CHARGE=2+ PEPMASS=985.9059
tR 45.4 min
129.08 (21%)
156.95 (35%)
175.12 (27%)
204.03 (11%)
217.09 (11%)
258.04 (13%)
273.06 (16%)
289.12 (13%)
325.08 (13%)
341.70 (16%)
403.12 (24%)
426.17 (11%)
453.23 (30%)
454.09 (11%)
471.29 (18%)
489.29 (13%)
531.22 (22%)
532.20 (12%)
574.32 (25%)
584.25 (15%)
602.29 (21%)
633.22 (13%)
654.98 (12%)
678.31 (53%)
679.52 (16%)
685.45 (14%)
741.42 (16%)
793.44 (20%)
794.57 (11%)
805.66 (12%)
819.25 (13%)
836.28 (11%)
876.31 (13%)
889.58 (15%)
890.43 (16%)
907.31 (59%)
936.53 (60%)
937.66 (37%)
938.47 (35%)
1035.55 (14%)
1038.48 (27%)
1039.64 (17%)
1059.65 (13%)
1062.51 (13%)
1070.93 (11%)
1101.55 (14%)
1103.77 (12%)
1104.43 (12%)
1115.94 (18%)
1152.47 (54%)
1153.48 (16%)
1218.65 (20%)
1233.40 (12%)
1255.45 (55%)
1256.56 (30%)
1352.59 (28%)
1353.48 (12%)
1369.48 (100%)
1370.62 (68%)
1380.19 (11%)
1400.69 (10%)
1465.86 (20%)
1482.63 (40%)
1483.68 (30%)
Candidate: GAGSSEINCNMNDFQNNR
Confidence: 0.99
Chemical formula: C76H119N27O31S2
Theoretical neutral mass: 1969.8007 Da
Protein's organism: Mus musculus
Fragment assignments: b2 129.08; y1 175.12; b4 273.06; y2 289.12; y3 403.12; b6-H2O 471.29; b6 489.29; y4 531.22; a7 574.32; b7-H2O 584.25; b7 602.29; y5 678.31; y11++ 685.45; y6 793.44; y6 isotope 794.57; b9 819.25; y7-NH3 890.43; y7 907.31; y8 1038.48; y8 isotope 1039.64; y9 1152.47; y9 isotope 1153.48; y10 1255.45; y10 isotope 1256.56; y11 1369.48; y11 isotope 1370.62; y12 1482.63; y12 isotope 1483.68

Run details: Taxonomy: Mus musculus. Conditions of this sample: strain: Swiss; material: brain synaptic membrane fraction; time: postnatal day 15. enzyme=trypsin. Tandem mass spectra were obtained on Orbitrap Fusion by means of HCD fragmentation. Fragment m/z values are accurate only to about 0.5.